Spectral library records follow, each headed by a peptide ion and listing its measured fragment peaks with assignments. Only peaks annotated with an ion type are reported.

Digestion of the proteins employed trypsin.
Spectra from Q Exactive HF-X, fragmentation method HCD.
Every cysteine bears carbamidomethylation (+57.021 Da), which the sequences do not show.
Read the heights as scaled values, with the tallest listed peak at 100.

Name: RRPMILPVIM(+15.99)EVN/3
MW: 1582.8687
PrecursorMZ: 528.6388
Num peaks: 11
102.057 11 imm. E
133.063 52 y1
232.132 9 y2
384.245 8 b6 2+
390.173 6 internal-IM(+15.99)E
432.771 7 b7 2+
482.307 79 b8 2+
538.849 100 b9 2+
612.368 37 b10 2+
676.890 81 b11 2+
726.425 8 b12 2+
Reliability: confident, 99%